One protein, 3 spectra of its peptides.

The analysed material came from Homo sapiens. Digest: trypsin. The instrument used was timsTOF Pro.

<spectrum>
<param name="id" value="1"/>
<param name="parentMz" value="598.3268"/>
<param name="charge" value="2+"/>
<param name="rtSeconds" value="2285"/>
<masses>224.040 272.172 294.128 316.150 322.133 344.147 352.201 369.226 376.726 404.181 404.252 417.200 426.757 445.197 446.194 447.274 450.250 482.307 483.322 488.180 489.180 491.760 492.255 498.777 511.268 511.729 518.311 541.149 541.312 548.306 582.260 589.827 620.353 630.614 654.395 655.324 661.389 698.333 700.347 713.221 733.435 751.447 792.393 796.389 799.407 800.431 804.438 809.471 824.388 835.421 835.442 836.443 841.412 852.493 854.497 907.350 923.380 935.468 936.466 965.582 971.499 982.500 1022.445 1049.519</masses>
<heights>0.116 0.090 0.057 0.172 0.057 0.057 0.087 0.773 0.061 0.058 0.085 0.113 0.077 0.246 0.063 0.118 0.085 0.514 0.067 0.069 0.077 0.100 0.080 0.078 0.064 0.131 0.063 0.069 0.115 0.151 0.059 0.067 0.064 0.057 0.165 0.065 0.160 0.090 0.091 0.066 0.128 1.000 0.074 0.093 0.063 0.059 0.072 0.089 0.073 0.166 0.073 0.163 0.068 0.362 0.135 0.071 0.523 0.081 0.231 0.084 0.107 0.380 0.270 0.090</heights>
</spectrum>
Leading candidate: N(+0.98)DITPLHVASK, probability 0.95
Peak annotations:
404.252 → y4
541.312 → y5
654.395 → y6
751.447 → y7
852.493 → y8
426.757 → y8(2+)
965.582 → y9
344.147 → b3
445.197 → b4
655.324 → b6
792.393 → b7
1049.519 → b10
733.435 → y7-H2O
316.150 → a3
417.200 → a4
447.274 → int. PLHV
518.311 → int. PLHVA

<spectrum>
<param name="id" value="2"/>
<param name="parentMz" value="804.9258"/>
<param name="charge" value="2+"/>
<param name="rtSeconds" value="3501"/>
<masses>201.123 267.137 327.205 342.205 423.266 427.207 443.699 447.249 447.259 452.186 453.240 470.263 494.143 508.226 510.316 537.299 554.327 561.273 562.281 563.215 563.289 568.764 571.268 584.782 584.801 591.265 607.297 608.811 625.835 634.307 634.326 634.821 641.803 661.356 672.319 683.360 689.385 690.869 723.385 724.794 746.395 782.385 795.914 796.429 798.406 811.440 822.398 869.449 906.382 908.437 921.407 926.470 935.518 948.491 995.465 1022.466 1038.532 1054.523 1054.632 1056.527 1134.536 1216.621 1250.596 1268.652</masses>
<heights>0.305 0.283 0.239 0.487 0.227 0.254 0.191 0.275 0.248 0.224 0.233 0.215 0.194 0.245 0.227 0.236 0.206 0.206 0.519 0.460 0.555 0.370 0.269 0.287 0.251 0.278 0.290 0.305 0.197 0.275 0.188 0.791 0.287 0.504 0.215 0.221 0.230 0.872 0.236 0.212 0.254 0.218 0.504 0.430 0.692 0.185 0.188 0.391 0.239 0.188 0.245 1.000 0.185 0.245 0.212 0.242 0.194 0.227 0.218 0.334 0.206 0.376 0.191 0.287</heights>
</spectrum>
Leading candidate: EVLVNQGAHVDAQTK, probability 0.99
Peak annotations:
447.259 → y4
562.281 → y5
661.356 → y6
798.406 → y7
869.449 → y8
926.470 → y9
1054.523 → y10
584.782 → y11(2+)
634.326 → y12(2+)
690.869 → y13(2+)
342.205 → b3
683.360 → b6
811.440 → b8
948.491 → b9
1250.596 → y12-NH3
423.266 → b4-H2O
537.299 → b5-H2O
608.811 → b12-NH3(2+)
201.123 → a2
795.914 → p-H2O(2+)
327.205 → int. LVN

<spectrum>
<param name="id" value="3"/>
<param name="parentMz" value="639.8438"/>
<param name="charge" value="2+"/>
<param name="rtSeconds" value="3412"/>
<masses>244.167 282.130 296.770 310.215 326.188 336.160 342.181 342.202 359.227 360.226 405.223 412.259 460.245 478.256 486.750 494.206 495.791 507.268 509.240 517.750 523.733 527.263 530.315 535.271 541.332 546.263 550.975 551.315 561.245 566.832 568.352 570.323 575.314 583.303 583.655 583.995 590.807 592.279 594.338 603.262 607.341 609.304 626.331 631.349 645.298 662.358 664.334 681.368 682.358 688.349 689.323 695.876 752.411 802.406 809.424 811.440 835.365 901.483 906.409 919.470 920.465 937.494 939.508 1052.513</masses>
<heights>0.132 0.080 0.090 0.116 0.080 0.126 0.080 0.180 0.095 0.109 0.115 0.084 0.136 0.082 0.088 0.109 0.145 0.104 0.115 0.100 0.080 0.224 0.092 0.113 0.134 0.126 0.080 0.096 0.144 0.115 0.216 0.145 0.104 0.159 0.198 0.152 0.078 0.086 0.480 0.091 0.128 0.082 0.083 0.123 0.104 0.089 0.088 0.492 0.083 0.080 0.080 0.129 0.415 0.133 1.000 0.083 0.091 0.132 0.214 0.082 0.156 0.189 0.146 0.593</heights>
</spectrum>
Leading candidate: LLDQGASPHAAAK, probability 0.99
Peak annotations:
360.226 → y4
594.338 → y6
681.368 → y7
752.411 → y8
809.424 → y9
405.223 → y9(2+)
937.494 → y10
1052.513 → y11
583.303 → y12(2+)
342.202 → b3
919.470 → b9
664.334 → y7-NH3
920.465 → y10-NH3
460.245 → y10-H2O(2+)
517.750 → y11-H2O(2+)
486.750 → b10-H2O(2+)

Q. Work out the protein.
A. Ankyrin-3 (ANK3, Q12955).